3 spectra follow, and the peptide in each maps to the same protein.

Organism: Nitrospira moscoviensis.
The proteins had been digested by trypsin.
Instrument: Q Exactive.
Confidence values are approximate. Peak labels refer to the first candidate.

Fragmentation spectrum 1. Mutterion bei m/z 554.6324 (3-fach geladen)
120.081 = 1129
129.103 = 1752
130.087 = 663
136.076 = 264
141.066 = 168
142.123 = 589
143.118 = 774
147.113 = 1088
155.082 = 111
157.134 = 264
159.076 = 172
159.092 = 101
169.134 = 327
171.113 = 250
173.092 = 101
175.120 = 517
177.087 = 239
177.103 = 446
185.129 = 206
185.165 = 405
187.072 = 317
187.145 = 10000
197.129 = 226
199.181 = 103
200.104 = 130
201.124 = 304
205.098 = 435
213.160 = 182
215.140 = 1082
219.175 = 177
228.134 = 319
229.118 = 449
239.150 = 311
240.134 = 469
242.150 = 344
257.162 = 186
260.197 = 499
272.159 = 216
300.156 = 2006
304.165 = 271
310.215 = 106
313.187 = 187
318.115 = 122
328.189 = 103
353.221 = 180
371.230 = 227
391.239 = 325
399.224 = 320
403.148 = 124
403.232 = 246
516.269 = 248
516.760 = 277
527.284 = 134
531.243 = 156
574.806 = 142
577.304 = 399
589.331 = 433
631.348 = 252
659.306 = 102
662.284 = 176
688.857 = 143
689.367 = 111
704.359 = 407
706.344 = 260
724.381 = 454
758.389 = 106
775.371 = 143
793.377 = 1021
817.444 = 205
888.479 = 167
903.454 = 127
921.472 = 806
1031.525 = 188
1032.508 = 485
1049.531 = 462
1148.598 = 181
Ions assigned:
* 129.103 = y1-H2O
* 130.087 = y1-NH3
* 147.113 = y1
* 157.134 = internal-IA-CO
* 159.076 = internal-AD-CO
* 185.129 = internal-IA
* 185.165 = internal-LV-CO
* 187.072 = internal-AD
* 187.145 = a2
* 197.129 = b2-H2O
* 201.124 = internal-DL-CO
* 213.160 = internal-LV
* 215.140 = b2
* 228.134 = internal-VQ
* 229.118 = internal-DL
* 257.162 = internal-QK
* 260.197 = y2
* 300.156 = internal-IAD
* 318.115 = internal-GEM
* 328.189 = internal-DLV
* 391.239 = y3
* 399.224 = internal-ADLV
* 403.148 = internal-SEGE
* 516.269 = y9-H2O 2+
* 516.760 = y9-NH3 2+
* 574.806 = y10 2+
* 577.304 = y5
* 631.348 = y11 2+
* 688.857 = y12 2+
* 706.344 = y6
* 724.381 = y13 2+
* 758.389 = b14 2+
* 775.371 = y7-H2O
* 793.377 = y7
* 903.454 = y8-H2O
* 921.472 = y8
* 1031.525 = y9-H2O
* 1032.508 = y9-NH3
* 1049.531 = y9
* 1148.598 = y10
Peptide call: TIADLVQKSEGEMLK
Confidence in the match: 99%

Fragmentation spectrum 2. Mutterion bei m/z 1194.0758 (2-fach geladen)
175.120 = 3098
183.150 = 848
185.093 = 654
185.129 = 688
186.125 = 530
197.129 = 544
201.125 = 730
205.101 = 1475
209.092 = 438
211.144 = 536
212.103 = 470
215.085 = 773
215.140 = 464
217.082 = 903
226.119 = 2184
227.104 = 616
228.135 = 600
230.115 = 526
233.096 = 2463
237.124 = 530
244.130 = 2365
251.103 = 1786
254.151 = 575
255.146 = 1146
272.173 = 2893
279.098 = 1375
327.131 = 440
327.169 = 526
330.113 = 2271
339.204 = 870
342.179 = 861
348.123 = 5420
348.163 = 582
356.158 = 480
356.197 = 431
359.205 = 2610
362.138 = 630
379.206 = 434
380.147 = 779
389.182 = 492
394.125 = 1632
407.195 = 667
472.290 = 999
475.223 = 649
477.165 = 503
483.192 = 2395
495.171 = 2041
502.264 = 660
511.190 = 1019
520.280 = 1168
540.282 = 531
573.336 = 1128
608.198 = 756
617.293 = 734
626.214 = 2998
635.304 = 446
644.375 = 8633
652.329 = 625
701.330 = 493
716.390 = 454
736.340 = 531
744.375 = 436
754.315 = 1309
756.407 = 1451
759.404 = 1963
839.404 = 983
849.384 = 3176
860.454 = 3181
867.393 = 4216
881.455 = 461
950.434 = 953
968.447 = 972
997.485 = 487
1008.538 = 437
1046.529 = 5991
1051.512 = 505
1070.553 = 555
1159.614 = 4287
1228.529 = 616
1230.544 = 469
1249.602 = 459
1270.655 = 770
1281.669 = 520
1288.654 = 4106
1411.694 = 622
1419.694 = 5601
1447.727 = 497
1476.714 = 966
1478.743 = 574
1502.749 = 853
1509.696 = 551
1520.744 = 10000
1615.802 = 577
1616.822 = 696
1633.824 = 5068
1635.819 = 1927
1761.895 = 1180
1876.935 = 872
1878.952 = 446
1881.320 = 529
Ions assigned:
* 175.120 = y1
* 185.093 = internal-SP
* 197.129 = internal-LT-H2O
* 201.125 = internal-IS
* 205.101 = a2
* 215.085 = b2-H2O
* 215.140 = internal-LT
* 217.082 = internal-TD
* 233.096 = b2
* 244.130 = internal-DK
* 251.103 = internal-DY-CO
* 255.146 = y2-NH3
* 272.173 = y2
* 279.098 = internal-DY
* 330.113 = b3-H2O
* 342.179 = y3-NH3
* 348.123 = b3
* 359.205 = y3
* 362.138 = internal-TME
* 380.147 = internal-TDY
* 394.125 = internal-DYD
* 407.195 = internal-YDK
* 472.290 = y4
* 475.223 = internal-LTME
* 483.192 = a4
* 495.171 = internal-TDYD
* 511.190 = b4
* 520.280 = internal-YDKL
* 573.336 = y5
* 608.198 = b5-H2O
* 626.214 = b5
* 644.375 = y6
* 754.315 = b6
* 759.404 = y7
* 839.404 = a7
* 849.384 = b7-H2O
* 860.454 = y8
* 867.393 = b7
* 881.455 = y15 2+
* 950.434 = b8-H2O
* 968.447 = b8
* 1046.529 = y9
* 1159.614 = y10
* 1228.529 = b10
* 1270.655 = y11-H2O
* 1288.654 = y11
* 1419.694 = y12
* 1502.749 = y13-H2O
* 1509.696 = b12-H2O
* 1520.744 = y13
* 1615.802 = y14-H2O
* 1616.822 = y14-NH3
* 1633.824 = y14
* 1876.935 = y16
Peptide call: MTDYDKLTMEIWTDATISPR
Confidence in the match: 99%

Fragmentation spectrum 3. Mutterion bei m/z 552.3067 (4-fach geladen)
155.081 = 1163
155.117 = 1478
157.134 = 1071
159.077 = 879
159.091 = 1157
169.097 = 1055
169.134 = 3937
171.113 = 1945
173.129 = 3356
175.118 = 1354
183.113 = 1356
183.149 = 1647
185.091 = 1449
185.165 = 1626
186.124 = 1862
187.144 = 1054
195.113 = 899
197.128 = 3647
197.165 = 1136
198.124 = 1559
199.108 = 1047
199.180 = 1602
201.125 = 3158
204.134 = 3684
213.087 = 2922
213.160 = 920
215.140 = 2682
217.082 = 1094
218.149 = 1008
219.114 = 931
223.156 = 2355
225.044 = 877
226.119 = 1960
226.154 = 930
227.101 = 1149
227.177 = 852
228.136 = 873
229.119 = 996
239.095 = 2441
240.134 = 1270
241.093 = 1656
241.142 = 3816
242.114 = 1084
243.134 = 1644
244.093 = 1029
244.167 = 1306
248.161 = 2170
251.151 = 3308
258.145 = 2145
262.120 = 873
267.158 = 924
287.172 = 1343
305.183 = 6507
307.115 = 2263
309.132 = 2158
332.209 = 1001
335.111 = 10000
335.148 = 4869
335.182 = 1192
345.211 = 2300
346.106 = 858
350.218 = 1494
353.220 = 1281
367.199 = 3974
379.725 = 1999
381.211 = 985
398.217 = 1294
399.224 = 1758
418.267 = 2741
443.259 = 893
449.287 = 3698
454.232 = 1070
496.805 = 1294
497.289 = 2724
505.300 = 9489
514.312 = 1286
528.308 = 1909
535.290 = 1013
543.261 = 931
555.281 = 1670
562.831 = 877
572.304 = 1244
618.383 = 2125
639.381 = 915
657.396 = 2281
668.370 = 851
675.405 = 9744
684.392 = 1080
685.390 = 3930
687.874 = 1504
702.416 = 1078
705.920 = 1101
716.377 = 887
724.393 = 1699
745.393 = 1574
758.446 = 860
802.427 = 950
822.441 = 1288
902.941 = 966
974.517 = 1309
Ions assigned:
* 198.124 = b2-H2O
* 199.108 = b2-NH3
* 201.125 = y4-NH3 2+
* 240.134 = internal-GLS-H2O
* 248.161 = y2
* 258.145 = internal-GLS
* 287.172 = y3-H2O
* 305.183 = y3
* 418.267 = y4
* 443.259 = b4
* 505.300 = y5
* 528.308 = b9 2+
* 555.281 = b5-NH3
* 572.304 = b5
* 618.383 = y6
* 657.396 = y7-H2O
* 675.405 = y7
* 685.390 = b6
* 758.446 = y8-CH4SO
* 822.441 = y8
* 974.517 = y10-CH4SO
Peptide call: KSLNEIKEILSEM[Oxidation]GLSLGTK
Confidence in the match: 99%

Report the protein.
DNA-directed RNA polymerase subunit alpha (rpoA, A0A0K2G9L2).

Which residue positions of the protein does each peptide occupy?
MTDYDKLTMEIWTDATISPR (193-212), TIADLVQKSEGEMLK (279-293), KSLNEIKEILSEMGLSLGTK (300-319).

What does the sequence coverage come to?
Sequence coverage is 17% (55 of 332 residues).